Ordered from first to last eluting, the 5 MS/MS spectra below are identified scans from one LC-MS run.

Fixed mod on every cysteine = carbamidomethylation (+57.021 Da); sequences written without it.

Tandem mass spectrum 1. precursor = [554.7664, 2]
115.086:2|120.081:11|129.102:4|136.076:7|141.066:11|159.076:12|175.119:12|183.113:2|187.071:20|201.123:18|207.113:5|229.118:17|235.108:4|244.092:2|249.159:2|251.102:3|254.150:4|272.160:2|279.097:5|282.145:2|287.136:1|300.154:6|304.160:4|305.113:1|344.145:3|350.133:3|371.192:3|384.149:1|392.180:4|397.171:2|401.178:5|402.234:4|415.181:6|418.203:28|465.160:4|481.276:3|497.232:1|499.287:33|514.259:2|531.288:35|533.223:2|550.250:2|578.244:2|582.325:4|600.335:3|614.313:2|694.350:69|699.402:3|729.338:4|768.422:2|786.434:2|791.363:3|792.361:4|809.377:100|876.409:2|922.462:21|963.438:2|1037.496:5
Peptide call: ADIDYINER, 99%
Fragment matches: 136.076 Imm-Y | 159.076 a2 | 175.119 y1 | 187.071 b2 | 201.123 internal-DI-CO | 229.118 internal-DI | 244.092 internal-NE | 251.102 internal-DY-CO | 272.160 a3 | 279.097 internal-DY | 282.145 b3-H2O | 287.136 y2-NH3 | 300.154 b3 | 304.160 y2 | 344.145 internal-DID | 392.180 internal-IDY | 397.171 b4-H2O | 401.178 y3-NH3 | 415.181 b4 | 418.203 y3 | 514.259 y4-NH3 | 531.288 y4 | 550.250 a5 | 578.244 b5 | 694.350 y5 | 791.363 y6-H2O | 809.377 y6 | 922.462 y7 | 1037.496 y8

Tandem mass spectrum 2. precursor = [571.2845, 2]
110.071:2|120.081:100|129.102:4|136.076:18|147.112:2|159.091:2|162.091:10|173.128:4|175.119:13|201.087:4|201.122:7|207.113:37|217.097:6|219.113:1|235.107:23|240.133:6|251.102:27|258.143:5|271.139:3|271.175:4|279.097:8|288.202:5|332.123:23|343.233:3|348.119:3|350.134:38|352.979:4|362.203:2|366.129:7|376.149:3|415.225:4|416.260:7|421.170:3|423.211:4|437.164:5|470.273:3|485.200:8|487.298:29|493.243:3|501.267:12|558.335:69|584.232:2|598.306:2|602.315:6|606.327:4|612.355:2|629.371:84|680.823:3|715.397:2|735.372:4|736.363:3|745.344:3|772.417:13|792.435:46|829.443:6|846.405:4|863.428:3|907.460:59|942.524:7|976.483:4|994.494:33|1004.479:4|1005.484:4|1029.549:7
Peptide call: FSDYAAAQLR, 99%
Fragment matches: 120.081 Imm-F | 136.076 Imm-Y | 175.119 y1 | 207.113 a2 | 217.097 b2-H2O | 235.107 b2 | 251.102 internal-DY-CO | 271.139 internal-AAQ | 271.175 y2-NH3 | 279.097 internal-DY | 288.202 y2 | 332.123 b3-H2O | 348.119 internal-SDY-H2O | 350.134 b3 | 366.129 internal-SDY | 416.260 y3 | 421.170 internal-DYAA | 437.164 internal-SDYA | 470.273 y4-NH3 | 487.298 y4 | 558.335 y5 | 584.232 b5 | 629.371 y6 | 792.435 y7 | 907.460 y8 | 976.483 y9-H2O | 994.494 y9

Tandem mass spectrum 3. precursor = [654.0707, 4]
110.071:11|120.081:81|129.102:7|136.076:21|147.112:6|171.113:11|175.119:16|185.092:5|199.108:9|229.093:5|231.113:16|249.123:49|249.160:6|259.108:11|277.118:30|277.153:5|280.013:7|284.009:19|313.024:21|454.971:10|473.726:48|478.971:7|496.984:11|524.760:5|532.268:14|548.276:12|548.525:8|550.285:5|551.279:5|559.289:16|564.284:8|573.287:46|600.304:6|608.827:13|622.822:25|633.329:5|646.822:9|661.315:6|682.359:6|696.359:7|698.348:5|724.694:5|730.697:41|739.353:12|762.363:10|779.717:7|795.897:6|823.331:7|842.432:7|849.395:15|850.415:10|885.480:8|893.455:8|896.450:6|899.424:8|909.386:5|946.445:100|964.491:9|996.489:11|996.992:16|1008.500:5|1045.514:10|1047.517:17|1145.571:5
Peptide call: EFFPTSNSLLHGTHVPSTEEIDR, 99%
Fragment matches: 110.071 Imm-H | 120.081 Imm-F | 171.113 internal-PT-CO | 175.119 y1 | 185.092 internal-PS | 199.108 internal-PT | 249.123 a2 | 259.108 b2-H2O | 277.118 b2 | 473.726 y8²⁺ | 532.268 y4 | 548.276 y20⁴⁺ | 548.525 y20⁴⁺ M+1 | 661.315 y5 | 698.348 y19³⁺ | 730.697 y20³⁺ | 739.353 y13²⁺ | 762.363 y6 | 779.717 y21³⁺ | 795.897 y14²⁺ | 849.395 y7 | 946.445 y8 | 996.489 y18²⁺ | 996.992 y18²⁺ M+1 | 1045.514 y9

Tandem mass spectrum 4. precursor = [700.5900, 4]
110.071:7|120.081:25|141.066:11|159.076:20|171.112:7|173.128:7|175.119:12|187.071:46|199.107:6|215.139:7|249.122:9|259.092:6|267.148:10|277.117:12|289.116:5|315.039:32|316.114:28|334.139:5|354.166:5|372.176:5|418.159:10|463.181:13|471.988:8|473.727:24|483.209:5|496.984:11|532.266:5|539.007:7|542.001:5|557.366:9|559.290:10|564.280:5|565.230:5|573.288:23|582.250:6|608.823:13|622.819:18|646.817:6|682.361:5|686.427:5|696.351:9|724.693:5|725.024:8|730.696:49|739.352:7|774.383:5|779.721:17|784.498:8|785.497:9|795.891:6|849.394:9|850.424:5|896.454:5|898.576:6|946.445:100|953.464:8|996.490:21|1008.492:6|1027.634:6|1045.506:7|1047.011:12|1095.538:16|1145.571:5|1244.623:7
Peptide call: GEEFFPTSNSLLHGTHVPSTEEIDR, 90%
Fragment matches: 110.071 Imm-H | 120.081 Imm-F | 159.076 a2 | 171.112 internal-PT-CO | 175.119 y1 | 187.071 b2 | 199.107 internal-PT | 249.122 internal-EF-CO | 259.092 internal-EE | 277.117 internal-EF | 289.116 internal-SNS | 316.114 b3 | 354.166 internal-EEI-H2O | 372.176 internal-EEI | 463.181 b4 | 473.727 y8²⁺ | 532.266 y4 | 730.696 y20³⁺ | 739.352 y13²⁺ | 779.721 y21³⁺ | 795.891 y14²⁺ | 849.394 y7 | 946.445 y8 | 996.490 y18²⁺ | 1045.506 y9 | 1047.011 y19²⁺ | 1095.538 y20²⁺

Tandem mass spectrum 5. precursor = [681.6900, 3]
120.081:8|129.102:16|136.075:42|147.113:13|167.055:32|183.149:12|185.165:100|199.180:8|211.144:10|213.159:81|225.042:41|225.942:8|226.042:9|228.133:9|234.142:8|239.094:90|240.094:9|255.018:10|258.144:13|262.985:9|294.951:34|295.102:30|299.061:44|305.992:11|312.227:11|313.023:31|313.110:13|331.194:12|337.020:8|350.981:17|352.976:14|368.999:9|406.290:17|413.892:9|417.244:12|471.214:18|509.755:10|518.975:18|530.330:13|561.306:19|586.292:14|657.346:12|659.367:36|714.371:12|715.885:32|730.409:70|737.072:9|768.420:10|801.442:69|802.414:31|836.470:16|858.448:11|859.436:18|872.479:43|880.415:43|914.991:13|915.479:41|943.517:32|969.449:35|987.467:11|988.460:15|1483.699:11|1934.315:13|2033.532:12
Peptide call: VLVDSAEEGSLAAAAELAAQK, 99%
Fragment matches: 129.102 y1-H2O | 147.113 y1 | 185.165 a2 | 213.159 b2 | 258.144 y2-NH3 | 312.227 b3 | 417.244 y4 | 530.330 y5 | 659.367 y6 | 714.371 b7 | 730.409 y7 | 801.442 y8 | 872.479 y9 | 943.517 y10 | 969.449 b10-H2O | 987.467 b10

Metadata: The sample originates from Homo sapiens. Fragmentation technique: HCD.